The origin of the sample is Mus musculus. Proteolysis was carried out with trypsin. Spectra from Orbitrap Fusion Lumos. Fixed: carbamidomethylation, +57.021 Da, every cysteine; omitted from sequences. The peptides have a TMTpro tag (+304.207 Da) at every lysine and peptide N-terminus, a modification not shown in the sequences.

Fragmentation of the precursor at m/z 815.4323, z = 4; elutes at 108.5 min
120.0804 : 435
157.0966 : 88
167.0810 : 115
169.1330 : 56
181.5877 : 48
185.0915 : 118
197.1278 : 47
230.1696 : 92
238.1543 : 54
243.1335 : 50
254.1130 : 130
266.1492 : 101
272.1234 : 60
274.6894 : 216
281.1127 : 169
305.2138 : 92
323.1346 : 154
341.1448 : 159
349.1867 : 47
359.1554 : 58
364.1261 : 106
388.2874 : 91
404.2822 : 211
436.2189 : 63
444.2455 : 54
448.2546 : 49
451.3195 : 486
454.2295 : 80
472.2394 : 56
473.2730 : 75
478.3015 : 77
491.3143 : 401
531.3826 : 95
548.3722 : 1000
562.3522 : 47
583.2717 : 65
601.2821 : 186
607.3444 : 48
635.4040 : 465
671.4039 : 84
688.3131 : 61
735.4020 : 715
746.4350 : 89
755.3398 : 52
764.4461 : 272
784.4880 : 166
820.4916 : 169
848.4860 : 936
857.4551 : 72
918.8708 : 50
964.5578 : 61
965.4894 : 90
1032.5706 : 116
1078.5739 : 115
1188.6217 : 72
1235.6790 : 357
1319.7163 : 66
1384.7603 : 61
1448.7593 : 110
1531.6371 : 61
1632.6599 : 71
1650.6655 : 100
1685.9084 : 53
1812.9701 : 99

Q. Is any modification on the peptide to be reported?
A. Yes: oxidation on M4 and phosphorylation on S13.

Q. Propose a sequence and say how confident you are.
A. VSPM[+15.9949]LPSSSLEVS[+79.9663]PVLPSSSLESPK, probability 0.95

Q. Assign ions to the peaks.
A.
- 157.10: SP-CO internal
- 167.08: SP-H2O internal
- 169.13: PV-CO internal
- 185.09: SP internal
- 197.13: PV internal
- 243.13: LE internal
- 254.11: PSS-H2O internal
- 272.12: PSS internal
- 274.69: y2++
- 305.21: intact tag
- 359.16: PSSS internal
- 364.13: VS[+79.9663]P internal
- 404.28: b1
- 451.32: y1
- 472.24: PSSSL internal
- 491.31: b2
- 548.37: y2
- 601.28: PSSSLE internal
- 635.40: y3
- 671.40: b4-CH4SO
- 735.40: b4
- 746.44: y4-H2O
- 764.45: y4
- 784.49: b5-CH4SO
- 820.49: a5
- 848.49: b5
- 964.56: y6
- 1032.57: b7
- 1188.62: b9-H2O
- 1235.68: y9
- 1319.72: b10
- 1384.76: b11-CH4SO
- 1448.76: b11
- 1812.97: b15-H3PO4

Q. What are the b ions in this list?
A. b1, b2, b4, b5, b7, b10 and b11.